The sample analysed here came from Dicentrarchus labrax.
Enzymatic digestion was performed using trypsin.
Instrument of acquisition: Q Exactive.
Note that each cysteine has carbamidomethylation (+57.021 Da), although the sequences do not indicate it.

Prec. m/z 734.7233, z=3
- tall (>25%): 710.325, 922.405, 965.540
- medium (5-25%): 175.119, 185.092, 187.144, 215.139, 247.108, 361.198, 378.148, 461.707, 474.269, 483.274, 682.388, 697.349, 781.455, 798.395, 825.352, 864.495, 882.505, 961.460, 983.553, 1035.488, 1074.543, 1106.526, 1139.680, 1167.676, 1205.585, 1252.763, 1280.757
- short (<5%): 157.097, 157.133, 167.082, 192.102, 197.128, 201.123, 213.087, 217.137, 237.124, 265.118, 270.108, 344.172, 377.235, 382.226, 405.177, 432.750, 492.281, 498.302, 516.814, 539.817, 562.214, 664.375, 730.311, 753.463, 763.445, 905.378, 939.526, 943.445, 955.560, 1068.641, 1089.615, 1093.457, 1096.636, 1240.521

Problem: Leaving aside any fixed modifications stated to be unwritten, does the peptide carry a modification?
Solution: No modification to report.

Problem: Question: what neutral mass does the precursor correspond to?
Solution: First m/z − 1.00728, then × 3: 2201.148 Da.

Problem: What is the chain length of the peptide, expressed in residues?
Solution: Residues: 19.

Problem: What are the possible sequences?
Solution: DLRLPSVTTIAIPDGYEWR
Confidence in the match: 0.99

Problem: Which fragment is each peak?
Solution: int PS-CO (157.097); int PS-H2O (167.082); y1 (175.119); int PS (185.092); int TI-CO (187.144); int TI-H2O (197.128); a2 (201.123); int PD (213.087); int TI (215.139); int PDG (270.108); y2-NH3 (344.172); y2 (361.198); b7-H2O^2 (382.226); b8-H2O^2 (432.750); y7^2 (461.707); b9-H2O^2 (483.274); b9^2 (492.281); b4 (498.302); b10-H2O^2 (539.817); int PDGYE (562.214); b6-H2O (664.375); b6 (682.388); y5 (710.325); a7 (753.463); b7-H2O (763.445); b7 (781.455); y6 (825.352); b8-H2O (864.495); b8 (882.505); y7-NH3 (905.378); y7 (922.405); a9 (955.560); b9-H2O (965.540); b9 (983.553); y8 (1035.488); a10 (1068.641); b10 (1096.636); y9 (1106.526); a11 (1139.680); b11 (1167.676); a12 (1252.763); b12 (1280.757)

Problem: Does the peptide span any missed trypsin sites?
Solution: The missed-cleavage count is 1, with no cut after R3.